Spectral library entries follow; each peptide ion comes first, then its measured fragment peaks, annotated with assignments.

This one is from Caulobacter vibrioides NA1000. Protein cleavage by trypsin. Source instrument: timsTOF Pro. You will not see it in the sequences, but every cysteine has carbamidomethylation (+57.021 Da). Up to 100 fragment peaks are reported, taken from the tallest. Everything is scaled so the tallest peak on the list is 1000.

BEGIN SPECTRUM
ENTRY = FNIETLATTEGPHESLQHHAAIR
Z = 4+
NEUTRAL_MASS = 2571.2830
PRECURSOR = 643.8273
217.098, 88; 246.090, 89; 262.116, 385 = b2+; 266.127, 72; 275.172, 78; 286.133, 112;
330.178, 180; 331.177, 66; 375.208, 74 = b3+; 375.232, 66; 377.164, 72; 414.199, 69;
422.178, 92; 427.145, 98; 430.248, 91; 430.275, 200 = y4+; 433.544, 90; 433.557, 85 = y11+++;
440.214, 63; 442.189, 69; 459.226, 112; 474.280, 77; 475.685, 68; 484.198, 62;
484.916, 96 = y13+++; 513.262, 65; 518.686, 71; 522.256, 70; 527.935, 78 = y14+++; 528.302, 69;
529.723, 68; 534.223, 103; 565.799, 68; 567.061, 71; 567.342, 277 = y5+; 569.260, 126;
583.282, 69; 583.620, 174; 587.274, 74 = b5-H2O+; 589.294, 135; 595.283, 122; 603.296, 84;
607.774, 81; 611.054, 90; 612.272, 101; 618.976, 174 = y17+++; 620.796, 67; 621.301, 73;
629.793, 69; 635.074, 92; 656.673, 77 = y18+++; 663.288, 88; 679.375, 194; 684.703, 96;
685.353, 74; 698.359, 149 = y12++; 701.344, 68 = b6-NH3+; 711.387, 71; 721.687, 90; 756.893, 71;
763.324, 94; 768.390, 88; 772.051, 74; 791.892, 134; 796.895, 141; 808.410, 119;
816.398, 97; 819.356, 96; 839.345, 66; 845.909, 78; 847.425, 68; 853.448, 131;
854.408, 178; 865.932, 90; 883.477, 76; 884.489, 76; 889.403, 63; 893.460, 97;
921.377, 122; 932.960, 135; 937.468, 118; 985.515, 96; 1011.505, 66; 1012.387, 69;
1027.524, 82; 1032.552, 75 = y9+; 1054.491, 100; 1141.502, 63; 1298.661, 159 = y11+; 1378.701, 300 = y12-NH3+;
1452.747, 660 = y13+; 1563.770, 274 = y14-H2O+; 1581.805, 438 = y14+; 1682.830, 478 = y15+; 1783.880, 1000 = y16+; 1836.894, 182 = y17-H2O+;
1854.917, 699 = y17+; 1911.965, 277; 2069.056, 608 = y19+; 2199.085, 290
END SPECTRUM
Conf.: confident

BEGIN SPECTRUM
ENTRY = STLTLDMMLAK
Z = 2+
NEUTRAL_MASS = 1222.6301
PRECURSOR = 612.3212
229.096, 43; 286.634, 70; 299.171, 50; 306.144, 46; 331.234, 212 = y3+; 340.182, 76;
343.165, 72; 357.091, 79; 367.191, 85; 368.204, 44; 378.113, 145 = internal DMM; 385.204, 85 = b4-H2O+;
385.296, 44; 386.213, 54; 395.228, 59; 402.220, 42; 404.219, 71; 412.161, 50;
415.198, 45; 415.227, 69; 425.121, 59; 425.239, 42; 443.247, 67 = internal LTLD; 444.236, 77;
447.728, 50; 461.203, 104 = internal TLDM; 462.271, 50 = y4+; 474.659, 45; 480.255, 45; 482.290, 73;
488.284, 41; 491.193, 72 = internal LDMM; 491.249, 42; 498.294, 45 = b5-H2O+; 499.292, 84; 502.257, 42;
504.232, 73; 509.774, 88 = y9-NH3++; 514.267, 41; 517.212, 42; 541.778, 44; 554.782, 49;
559.799, 58 = y10-H2O++; 562.239, 57; 564.248, 60; 564.790, 77; 571.255, 46; 574.233, 85;
581.315, 59; 583.329, 76; 590.259, 52; 591.306, 46; 592.245, 130; 593.308, 475 = y5+;
594.292, 69; 603.317, 123 = precursor-H2O++; 603.339, 50; 614.342, 80; 622.308, 44; 629.327, 80;
635.313, 44; 642.306, 52; 646.273, 48; 649.401, 141; 662.335, 53; 677.322, 108;
681.325, 44; 682.329, 52; 685.386, 50; 687.317, 143; 702.371, 66; 704.922, 59;
705.332, 193; 708.337, 684 = y6+; 714.841, 65; 732.393, 85; 744.354, 48 = b7-H2O+; 771.431, 51;
775.418, 65; 776.382, 129; 778.453, 46; 779.446, 60; 820.381, 52; 821.423, 667 = y7+;
821.480, 65; 829.442, 123; 829.463, 64; 858.416, 42; 864.418, 44; 877.227, 44;
878.442, 59; 896.425, 57; 904.495, 61; 906.460, 52; 922.468, 1000 = y8+; 923.511, 106;
926.477, 44; 976.510, 71; 1018.533, 43 = y9-NH3+; 1035.559, 511 = y9+
END SPECTRUM
Conf.: confident